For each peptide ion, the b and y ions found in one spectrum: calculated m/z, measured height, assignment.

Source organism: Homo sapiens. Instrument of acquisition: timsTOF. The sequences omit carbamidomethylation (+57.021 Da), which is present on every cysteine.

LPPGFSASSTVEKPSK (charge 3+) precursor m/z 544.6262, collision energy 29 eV
211.144, 130 (b2)
234.145, 97 (y2)
331.198, 170 (y3)
344.205, 150 (y6++)
365.218, 100 (b4)
394.729, 173 (y7++)
438.245, 95 (y8++)
459.293, 168 (y4)
481.761, 131 (y9++)
512.287, 88 (b5)
517.280, 142 (y10++)
560.796, 111 (y11++)
588.335, 194 (y5)
634.330, 96 (y12++)
662.841, 126 (y13++)
670.356, 87 (b7)
687.404, 71 (y6)
711.367, 1000 (y14++)
757.388, 64 (b8)
759.894, 72 (y15++)
788.451, 61 (y7)
844.420, 68 (b9)
875.483, 64 (y8)
945.468, 68 (b10)
962.515, 69 (y9)
1033.552, 47 (y10)
1120.584, 73 (y11)
1324.674, 150 (y13)

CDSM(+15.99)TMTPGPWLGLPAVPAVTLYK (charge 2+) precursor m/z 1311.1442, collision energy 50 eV
310.176, 539 (y2)
524.308, 931 (y4)
623.376, 446 (y5)
791.466, 369 (y7)
890.535, 785 (y8)
1058.625, 554 (y10)
1094.395, 308 (b10)
1228.730, 1000 (y12)
1280.474, 392 (b11)
1393.558, 208 (b12)
1527.893, 185 (y14)
1563.664, 269 (b14)

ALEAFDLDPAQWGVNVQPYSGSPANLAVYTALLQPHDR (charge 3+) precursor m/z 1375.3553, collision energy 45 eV
385.208, 648 (b4)
524.258, 1000 (y4)
607.320, 423 (y10++)
652.316, 352 (y5)
656.854, 972 (y11++)
760.388, 578 (b7)
841.455, 380 (y15++)
875.415, 352 (b8)
878.484, 732 (y7)
889.981, 718 (y16++)
949.521, 578 (y8)
1135.582, 662 (y21++)
1199.611, 584 (y22++)
1357.642, 324 (b12)
1383.738, 972 (y12)

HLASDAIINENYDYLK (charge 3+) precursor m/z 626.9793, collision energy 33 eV
251.150, 146 (b2)
322.187, 260 (b3)
411.229, 149 (b8++)
524.246, 424 (b5)
532.772, 108 (b10++)
538.287, 214 (y4)
595.283, 1000 (b6)
701.350, 186 (y5)
708.367, 438 (b7)
815.393, 108 (y6)
821.452, 302 (b8)
944.436, 130 (y7)
1058.479, 78 (y8)
1171.563, 76 (y9)
1619.734, 40 (b14)

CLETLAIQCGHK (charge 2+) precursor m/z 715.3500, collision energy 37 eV
274.122, 525 (b2)
403.165, 687 (b3)
501.224, 682 (y4)
504.212, 461 (b4)
617.296, 433 (b5)
629.282, 576 (y5)
688.333, 396 (b6)
742.366, 590 (y6)
801.417, 161 (b7)
813.404, 581 (y7)
926.488, 1000 (y8)
929.476, 212 (b8)
1027.535, 963 (y9)
1089.507, 364 (b9)
1156.578, 415 (y10)
1269.662, 230 (y11)
1283.587, 134 (b11)

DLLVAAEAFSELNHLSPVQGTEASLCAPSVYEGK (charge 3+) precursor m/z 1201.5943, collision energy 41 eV
496.240, 288 (y4)
583.345, 417 (b6)
595.309, 196 (y5)
779.393, 392 (y7)
783.425, 238 (b8)
850.430, 233 (y8)
855.938, 250 (b16++)
930.493, 292 (b9)
946.957, 358 (y18++)
953.999, 283 (b18++)
990.473, 246 (y19++)
1010.461, 387 (y9)
1115.544, 592 (y21++)
1123.545, 200 (y10)
1146.568, 392 (b11)
1161.584, 496 (b22++)
1172.566, 533 (y22++)
1197.103, 438 (b23++)
1210.577, 371 (y11)
1240.619, 1000 (b24++)
1297.161, 433 (b25++)
1337.145, 312 (y25++)
1373.695, 288 (b13)
1377.176, 208 (b26++)
1410.657, 162 (y13)
1410.679, 312 (y26++)
1412.695, 246 (b27++)
1510.719, 204 (y28++)
1546.238, 387 (y29++)
1554.271, 375 (b30++)